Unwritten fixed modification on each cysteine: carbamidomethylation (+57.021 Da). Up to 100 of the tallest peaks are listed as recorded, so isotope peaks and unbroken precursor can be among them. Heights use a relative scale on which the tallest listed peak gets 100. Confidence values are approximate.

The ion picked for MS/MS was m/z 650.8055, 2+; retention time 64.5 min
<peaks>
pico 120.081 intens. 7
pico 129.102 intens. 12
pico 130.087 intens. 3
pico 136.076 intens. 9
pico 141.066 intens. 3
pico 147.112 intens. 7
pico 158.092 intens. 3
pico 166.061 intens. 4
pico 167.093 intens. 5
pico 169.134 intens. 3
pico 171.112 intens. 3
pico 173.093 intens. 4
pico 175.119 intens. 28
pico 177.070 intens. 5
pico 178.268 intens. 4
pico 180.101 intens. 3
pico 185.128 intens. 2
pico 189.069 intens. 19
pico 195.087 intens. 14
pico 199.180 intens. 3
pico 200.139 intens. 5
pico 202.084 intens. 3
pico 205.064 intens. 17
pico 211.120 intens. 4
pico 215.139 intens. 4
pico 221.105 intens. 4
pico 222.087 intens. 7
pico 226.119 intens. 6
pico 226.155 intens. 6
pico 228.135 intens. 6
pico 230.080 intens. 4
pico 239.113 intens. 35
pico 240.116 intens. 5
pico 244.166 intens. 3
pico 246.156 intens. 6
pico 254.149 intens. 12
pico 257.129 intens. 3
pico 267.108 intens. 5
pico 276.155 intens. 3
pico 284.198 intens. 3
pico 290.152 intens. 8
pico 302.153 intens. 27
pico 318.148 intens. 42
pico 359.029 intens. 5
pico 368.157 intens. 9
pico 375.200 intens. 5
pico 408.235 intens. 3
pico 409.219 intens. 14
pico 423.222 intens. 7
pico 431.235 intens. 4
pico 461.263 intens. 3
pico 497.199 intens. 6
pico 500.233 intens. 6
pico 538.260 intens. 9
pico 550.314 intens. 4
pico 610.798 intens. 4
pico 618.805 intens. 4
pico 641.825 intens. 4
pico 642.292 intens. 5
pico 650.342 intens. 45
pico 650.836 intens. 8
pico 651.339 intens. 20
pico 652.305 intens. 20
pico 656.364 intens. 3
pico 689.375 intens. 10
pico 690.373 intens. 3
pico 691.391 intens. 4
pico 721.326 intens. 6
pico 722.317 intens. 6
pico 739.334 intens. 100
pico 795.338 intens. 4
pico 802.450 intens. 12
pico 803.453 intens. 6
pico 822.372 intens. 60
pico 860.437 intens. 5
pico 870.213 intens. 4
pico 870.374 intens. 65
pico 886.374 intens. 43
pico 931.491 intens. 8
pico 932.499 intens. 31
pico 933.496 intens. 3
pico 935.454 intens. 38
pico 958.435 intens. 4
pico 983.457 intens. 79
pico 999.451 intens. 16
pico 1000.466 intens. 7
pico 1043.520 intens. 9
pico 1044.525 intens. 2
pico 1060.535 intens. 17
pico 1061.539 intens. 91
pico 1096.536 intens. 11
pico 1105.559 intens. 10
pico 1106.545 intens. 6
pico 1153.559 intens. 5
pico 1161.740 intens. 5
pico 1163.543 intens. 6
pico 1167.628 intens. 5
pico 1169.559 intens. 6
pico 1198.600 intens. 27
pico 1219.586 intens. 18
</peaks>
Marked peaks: 175.119 y1+ +R; 246.156 y2+ +A; 409.219 y3+ +Y; 538.260 y4+ +E; 739.334 y6+ +SN; 870.374 y7+ +M; 983.457 y8+ +L; 1096.536 y9+ +L; 1153.559 y10+ +G; 205.064 b2+ +M[Oxidation]G; 318.148 b3+ +L; 431.235 b4+ +L; 158.092 y1-NH3+; 721.326 y6-H2O+; 722.317 y6-NH3+; 141.066 b2-CH4SO+; 254.149 b3-CH4SO+; 177.070 a2+; 290.152 a3+; 618.805 precursor-CH4SO++; 642.292 precursor-NH3++; 284.198 internal GLL; 136.076 imm Y
Top candidate: M[Oxidation]GLLMSNEYAR, strong
Modified residues: oxidation on M1
Theoretical neutral mass: 1299.5951 Da
Error: +1.0 ppm
Intensity explained: 35%
Cleavages seen: 9 of 10
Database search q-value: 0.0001
Neutral mass: 1299.596 Da
Probably mixed in: THEELTQWVR/2 at m/z 649.83, with 239.113 b2+; 368.157 b3+; 497.199 b4+; 689.375 y5+; 802.450 y6+; 931.491 y7+; 1060.535 y8+

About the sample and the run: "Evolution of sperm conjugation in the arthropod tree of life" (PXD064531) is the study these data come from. Sample conditions: organism: Cuerna striata; material: spermatostyles (pooled from several males); extract: SDS-PAGE gel slice, in-gel tryptic digest; fraction: gel slice 3. The digest was prepared with trypsin. For these measurements the instrument was Orbitrap Fusion Lumos.